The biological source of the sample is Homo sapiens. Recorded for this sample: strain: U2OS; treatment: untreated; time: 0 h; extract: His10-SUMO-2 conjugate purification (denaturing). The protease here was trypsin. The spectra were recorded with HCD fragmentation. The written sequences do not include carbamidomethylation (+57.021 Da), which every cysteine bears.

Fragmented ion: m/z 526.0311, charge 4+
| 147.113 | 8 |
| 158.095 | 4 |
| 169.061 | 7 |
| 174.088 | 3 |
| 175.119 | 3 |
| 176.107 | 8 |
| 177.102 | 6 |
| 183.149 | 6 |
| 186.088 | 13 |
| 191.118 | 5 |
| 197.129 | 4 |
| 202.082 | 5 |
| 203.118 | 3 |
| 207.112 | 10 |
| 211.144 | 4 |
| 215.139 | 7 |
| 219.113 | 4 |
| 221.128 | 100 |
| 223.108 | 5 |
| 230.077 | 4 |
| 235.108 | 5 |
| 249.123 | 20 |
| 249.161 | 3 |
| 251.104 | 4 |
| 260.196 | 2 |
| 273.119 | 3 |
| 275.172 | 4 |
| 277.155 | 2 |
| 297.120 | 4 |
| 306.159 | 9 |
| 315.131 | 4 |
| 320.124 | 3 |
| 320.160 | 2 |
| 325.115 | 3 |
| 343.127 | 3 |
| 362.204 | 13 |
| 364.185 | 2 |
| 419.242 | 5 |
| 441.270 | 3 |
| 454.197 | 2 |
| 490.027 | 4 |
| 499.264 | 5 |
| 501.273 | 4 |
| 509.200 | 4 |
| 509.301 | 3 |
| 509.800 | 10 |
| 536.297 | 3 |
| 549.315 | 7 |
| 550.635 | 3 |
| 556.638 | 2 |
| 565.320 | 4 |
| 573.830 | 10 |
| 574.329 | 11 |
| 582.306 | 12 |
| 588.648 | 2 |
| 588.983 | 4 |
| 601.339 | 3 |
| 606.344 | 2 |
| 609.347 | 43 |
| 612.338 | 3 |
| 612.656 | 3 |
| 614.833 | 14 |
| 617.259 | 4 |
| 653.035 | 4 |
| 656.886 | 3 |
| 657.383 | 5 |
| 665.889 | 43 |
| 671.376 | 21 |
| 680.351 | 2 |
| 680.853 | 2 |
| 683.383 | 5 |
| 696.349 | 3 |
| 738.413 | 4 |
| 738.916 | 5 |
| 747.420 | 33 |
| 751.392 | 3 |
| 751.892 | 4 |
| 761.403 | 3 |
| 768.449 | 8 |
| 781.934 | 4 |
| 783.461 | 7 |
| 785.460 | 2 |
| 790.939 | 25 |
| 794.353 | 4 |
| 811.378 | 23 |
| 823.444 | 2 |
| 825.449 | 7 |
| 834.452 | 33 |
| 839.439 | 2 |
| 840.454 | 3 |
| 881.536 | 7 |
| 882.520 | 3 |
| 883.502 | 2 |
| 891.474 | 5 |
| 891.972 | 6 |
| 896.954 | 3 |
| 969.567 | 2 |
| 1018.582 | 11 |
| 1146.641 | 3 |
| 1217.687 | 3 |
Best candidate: TFANSSYLAQHIRIHSGAK - 0.99
Elemental formula: C93H145N29O27
Monoisotopic mass: 2100.0865 Da
Precursor error: +4.2 ppm
Matched intensity: 64%
Cleavages seen: 15 of 18
Taxon: Homo sapiens
Assignments: 147.113 [y(1)]; 275.172 [y(3)]; 362.204 [y(4)]; 499.264 [y(5)]; 768.449 [y(7)]; 881.536 [y(8)]; 441.270 [y(8)(2+)]; 1018.582 [y(9)]; 509.800 [y(9)(2+)]; 1146.641 [y(10)]; 573.830 [y(10)(2+)]; 1217.687 [y(11)]; 609.347 [y(11)(2+)]; 665.889 [y(12)(2+)]; 747.420 [y(13)(2+)]; 790.939 [y(14)(2+)]; 834.452 [y(15)(2+)]; 556.638 [y(15)(3+)]; 891.474 [y(16)(2+)]; 249.123 [b(2)]; 320.160 [b(3)]; 565.320 [y(10)-NH3(2+)]; 656.886 [y(12)-H2O(2+)]; 738.413 [y(13)-H2O(2+)]; 781.934 [y(14)-H2O(2+)]; 825.449 [y(15)-H2O(2+)]; 221.128 [a(2)]; 174.088 [internal-NS-CO]; 186.088 [internal-AN]; 191.118 [internal-FA-CO]; 202.082 [internal-NS]; 219.113 [internal-FA]; 223.108 [internal-SY-CO]; 249.161 [internal-YL-CO]; 251.104 [internal-SY]; 273.119 [internal-ANS]; 277.155 [internal-YL]; 364.185 [internal-SYL]; 574.329 [y(10)(2+)+i]; 657.383 [y(12)-H2O(2+)+i]; 738.916 [y(13)-H2O(2+)+i]; 891.972 [y(16)(2+)+i]